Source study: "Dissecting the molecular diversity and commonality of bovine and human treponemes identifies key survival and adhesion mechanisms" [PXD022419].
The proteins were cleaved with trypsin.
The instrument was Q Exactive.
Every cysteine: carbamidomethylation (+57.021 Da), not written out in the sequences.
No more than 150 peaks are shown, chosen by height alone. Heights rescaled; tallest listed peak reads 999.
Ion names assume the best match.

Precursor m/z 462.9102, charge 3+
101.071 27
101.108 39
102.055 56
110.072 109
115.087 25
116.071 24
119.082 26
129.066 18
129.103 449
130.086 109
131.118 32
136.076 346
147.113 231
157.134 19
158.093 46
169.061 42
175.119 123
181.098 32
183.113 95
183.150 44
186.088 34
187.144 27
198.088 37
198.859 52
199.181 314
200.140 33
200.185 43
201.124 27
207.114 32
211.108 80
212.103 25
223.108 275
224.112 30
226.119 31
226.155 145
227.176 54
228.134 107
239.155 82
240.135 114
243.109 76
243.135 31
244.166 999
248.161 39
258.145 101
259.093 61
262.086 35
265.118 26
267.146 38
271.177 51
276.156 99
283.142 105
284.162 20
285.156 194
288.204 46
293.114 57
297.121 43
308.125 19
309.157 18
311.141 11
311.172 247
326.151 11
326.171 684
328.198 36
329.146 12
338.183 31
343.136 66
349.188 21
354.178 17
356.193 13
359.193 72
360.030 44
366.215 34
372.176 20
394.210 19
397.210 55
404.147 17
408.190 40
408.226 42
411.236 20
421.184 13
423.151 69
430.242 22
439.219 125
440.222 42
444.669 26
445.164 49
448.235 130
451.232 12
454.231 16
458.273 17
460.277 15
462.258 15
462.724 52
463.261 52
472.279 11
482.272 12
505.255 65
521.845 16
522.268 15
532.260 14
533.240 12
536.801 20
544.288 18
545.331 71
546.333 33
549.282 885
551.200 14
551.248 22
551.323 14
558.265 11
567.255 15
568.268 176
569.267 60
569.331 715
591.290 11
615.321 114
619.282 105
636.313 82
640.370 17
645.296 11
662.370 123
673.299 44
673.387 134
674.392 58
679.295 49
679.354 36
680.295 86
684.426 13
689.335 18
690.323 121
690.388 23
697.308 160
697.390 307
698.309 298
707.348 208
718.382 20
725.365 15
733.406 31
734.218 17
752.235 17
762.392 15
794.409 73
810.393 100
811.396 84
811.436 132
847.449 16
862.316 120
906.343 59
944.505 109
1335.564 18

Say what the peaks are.
  101.071 imm(Q)
  101.108 imm(K)
  102.055 a1
  158.093 y1-17
  169.061 b2-18
  175.119 y1
  271.177 y2-17
  288.204 y2
  297.121 b3-18
  354.178 b7-18^2+
  448.235 y3
  522.268 b5-18
  532.260 y4-17
  536.801 y9^2+
  549.282 y4
  636.313 b6-18
  662.370 y5
  707.348 b7-18
  725.365 b7
  733.406 y6
  847.449 y7
  944.505 y8

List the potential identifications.
EGQKPNAITCLR [very high]
Apparently also in the isolation window: INGAPIDPK [z=2] - y1 147.113, b2 228.134, y2 244.166, b3 285.156, b4 356.193, y3 359.193, y4 472.279, y5 569.331, y6 640.370, y7 697.390, y8 811.436